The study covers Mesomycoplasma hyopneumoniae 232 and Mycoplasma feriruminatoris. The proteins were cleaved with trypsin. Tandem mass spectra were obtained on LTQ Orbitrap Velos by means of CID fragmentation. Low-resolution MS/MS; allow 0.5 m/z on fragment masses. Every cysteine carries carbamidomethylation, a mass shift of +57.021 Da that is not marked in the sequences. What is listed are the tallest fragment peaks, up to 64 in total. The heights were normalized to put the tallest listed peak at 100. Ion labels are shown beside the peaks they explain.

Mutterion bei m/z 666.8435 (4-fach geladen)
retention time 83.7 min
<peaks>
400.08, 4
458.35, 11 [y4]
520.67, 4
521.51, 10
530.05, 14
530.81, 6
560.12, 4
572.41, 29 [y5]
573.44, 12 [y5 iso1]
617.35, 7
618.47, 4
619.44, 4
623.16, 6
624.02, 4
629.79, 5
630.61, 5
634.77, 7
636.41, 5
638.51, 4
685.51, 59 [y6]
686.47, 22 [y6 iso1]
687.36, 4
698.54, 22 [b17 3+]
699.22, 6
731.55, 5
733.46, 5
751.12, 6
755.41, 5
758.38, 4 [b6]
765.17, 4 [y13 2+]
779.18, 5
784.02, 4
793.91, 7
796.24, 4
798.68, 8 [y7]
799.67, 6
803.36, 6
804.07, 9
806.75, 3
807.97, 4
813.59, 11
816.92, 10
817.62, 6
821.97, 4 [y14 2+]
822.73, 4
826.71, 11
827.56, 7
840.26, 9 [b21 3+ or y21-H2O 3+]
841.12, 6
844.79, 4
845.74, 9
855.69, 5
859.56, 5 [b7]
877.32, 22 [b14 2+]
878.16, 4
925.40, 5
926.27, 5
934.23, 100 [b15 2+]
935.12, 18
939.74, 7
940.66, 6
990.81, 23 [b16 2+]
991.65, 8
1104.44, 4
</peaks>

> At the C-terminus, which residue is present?
Lysine (K).

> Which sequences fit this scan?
{"KEEELETYNPKDEFNILNPLTK": 0.99}

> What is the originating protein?
Uncharacterized protein (mhp493, Q600G2, Mesomycoplasma hyopneumoniae), residues 1278 to 1299.